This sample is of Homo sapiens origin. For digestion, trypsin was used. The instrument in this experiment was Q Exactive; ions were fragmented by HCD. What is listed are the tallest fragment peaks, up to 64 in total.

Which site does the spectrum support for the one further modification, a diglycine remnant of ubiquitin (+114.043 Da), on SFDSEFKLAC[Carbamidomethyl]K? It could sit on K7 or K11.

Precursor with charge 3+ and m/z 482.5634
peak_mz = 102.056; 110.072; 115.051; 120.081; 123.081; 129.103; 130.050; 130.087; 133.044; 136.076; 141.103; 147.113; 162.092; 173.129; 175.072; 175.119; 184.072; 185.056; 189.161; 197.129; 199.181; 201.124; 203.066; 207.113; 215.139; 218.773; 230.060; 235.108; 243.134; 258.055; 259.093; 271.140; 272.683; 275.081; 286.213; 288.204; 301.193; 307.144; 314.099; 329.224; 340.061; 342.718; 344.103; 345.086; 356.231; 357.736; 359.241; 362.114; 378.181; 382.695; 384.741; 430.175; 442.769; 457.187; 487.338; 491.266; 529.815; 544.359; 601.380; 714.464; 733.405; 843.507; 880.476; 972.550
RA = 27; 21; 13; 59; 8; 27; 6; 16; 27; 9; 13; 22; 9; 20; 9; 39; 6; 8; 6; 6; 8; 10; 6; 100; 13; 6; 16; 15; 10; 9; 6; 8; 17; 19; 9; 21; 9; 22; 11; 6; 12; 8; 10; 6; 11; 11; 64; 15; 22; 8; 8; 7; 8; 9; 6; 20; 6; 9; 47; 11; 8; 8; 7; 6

The answer is K7, corresponding to SFDSEFK[GG]LAC[Carbamidomethyl]K. Evidence: y1 at 147.113, y2 at 307.144 and y3 at 378.181. Fits K7. Does not fit K11.

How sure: high, 99%
Ion assignments: 102.06 E immonium, 120.08 F immonium, 129.10 y1-H2O, 130.09 y1-NH3, 133.04 C(cam) immonium, 147.11 y1, 207.11 a2, 235.11 b2, 307.14 y2, 378.18 y3, 491.27 y4, 733.41 y5, 880.48 y6